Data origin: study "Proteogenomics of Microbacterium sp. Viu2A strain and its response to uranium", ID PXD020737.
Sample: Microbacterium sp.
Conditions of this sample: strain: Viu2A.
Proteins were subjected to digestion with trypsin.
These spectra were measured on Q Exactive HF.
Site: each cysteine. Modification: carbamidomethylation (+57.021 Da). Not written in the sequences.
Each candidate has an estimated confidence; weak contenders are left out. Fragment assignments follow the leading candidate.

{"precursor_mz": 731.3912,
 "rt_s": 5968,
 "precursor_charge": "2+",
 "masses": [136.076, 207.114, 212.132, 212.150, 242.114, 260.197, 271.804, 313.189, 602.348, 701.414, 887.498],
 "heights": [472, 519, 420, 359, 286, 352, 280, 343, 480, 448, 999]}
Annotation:
y2 +LK	260.20
y6	602.35
y7 +V	701.41
y8 +W	887.50
a2	207.11
int PGS	242.11
Imm-Y	136.08
Best hit: AYPGSVWVLGGDLK
Probability: 0.90
Other possibilities: none
Mods: none
Molecular formula: C69H104N16O19
Backbone bonds with an ion: 4 of 13
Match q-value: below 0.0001
Precursor neutral mass: 1460.768 Da
Residues whose order the peaks leave open: A1-V6, L9-D12, L13-K14